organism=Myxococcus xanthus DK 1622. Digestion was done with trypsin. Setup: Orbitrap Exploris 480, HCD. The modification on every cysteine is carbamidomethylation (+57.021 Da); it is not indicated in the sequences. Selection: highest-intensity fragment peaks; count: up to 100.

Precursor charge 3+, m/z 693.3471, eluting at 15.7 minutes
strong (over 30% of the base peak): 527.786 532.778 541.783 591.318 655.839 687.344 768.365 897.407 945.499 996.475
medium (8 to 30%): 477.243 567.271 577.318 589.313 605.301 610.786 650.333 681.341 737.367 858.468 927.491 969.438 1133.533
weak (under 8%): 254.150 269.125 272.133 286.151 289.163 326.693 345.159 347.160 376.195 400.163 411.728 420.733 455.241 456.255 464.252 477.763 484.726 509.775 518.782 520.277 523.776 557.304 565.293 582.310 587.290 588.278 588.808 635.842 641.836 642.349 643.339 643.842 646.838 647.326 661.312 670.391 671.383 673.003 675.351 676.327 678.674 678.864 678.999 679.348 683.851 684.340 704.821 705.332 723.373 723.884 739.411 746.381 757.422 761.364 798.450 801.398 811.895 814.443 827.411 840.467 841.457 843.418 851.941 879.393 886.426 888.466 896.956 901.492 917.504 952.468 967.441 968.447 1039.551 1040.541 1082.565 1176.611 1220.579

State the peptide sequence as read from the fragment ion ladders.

Precursor neutral mass is 2077.019 Da (m/z 693.3471, charge state 3+).

y ions: C-terminus first, starting mass water plus a proton (19.018):
y2 289.163: +270.145 = a gap, perhaps N + R
y3 376.195: +87.032 = S
y4 477.243: +101.048 = T
y5 605.301: +128.058 = Q
y6 768.365: +163.064 = Y
y7 897.407: +129.042 = E
y8 996.475: +99.068 = V
y9 1133.533: +137.058 = H
y10 1220.579: +87.046 = S
Last y ion to MH+: 857.45 = an unassigned stretch

In the b series, reading runs from the N-terminus and begins at a proton (1.007):
b2 286.151: +285.144 = a gap, perhaps E + R, or V + W
b4 456.255: +170.104 = a gap, perhaps A + V, or G + L/I
b5 557.304: +101.049 = T
b6 670.391: +113.087 = L/I
b7 757.422: +87.031 = S
b8 858.468: +101.046 = T
b9 945.499: +87.031 = S
b10 1082.565: +137.066 = H

Partial sequence: [285.144 Da][170.104 Da]TLSTSHVEYQTS[270.145 Da]. Read L as L or I.

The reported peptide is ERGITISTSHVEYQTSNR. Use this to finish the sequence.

The gap of 285.144 is ER, calculated 285.144.
The gap of 170.104 is GI, calculated 170.106.
The gap of 270.145 is NR, calculated 270.144.
Peptide mass: 2077.019 Da (calculated).

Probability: 99%
Interpreted peaks: {"269.125": "b2-NH3", "272.133": "y2-NH3", "286.151": "b2", "289.163": "y2", "326.693": "b6-H2O++", "376.195": "y3", "420.733": "b8-H2O++", "456.255": "b4", "464.252": "b9-H2O++", "477.243": "y4", "532.778": "b10-H2O++", "541.783": "b10++", "557.304": "b5", "567.271": "y9++", "582.310": "b11-H2O++", "587.290": "y5-H2O", "588.278": "y5-NH3", "591.318": "b11++", "605.301": "y5", "610.786": "y10++", "646.838": "b12-H2O++", "647.326": "b12-NH3++", "650.333": "y17+++", "655.839": "b12++", "661.312": "y11++", "670.391": "b6", "687.344": "precursor-H2O+++", "704.821": "y12++", "737.367": "b13++", "739.411": "b7-H2O", "757.422": "b7", "761.364": "y13++", "768.365": "y6", "801.398": "b14++", "811.895": "y14++", "840.467": "b8-H2O", "843.418": "b15-NH3++", "858.468": "b8", "879.393": "y7-H2O", "886.426": "b16-H2O++", "896.956": "y16++", "897.407": "y7", "917.504": "a9", "927.491": "b9-H2O", "945.499": "b9", "952.468": "b17++", "996.475": "y8", "1082.565": "b10", "1133.533": "y9", "1220.579": "y10"}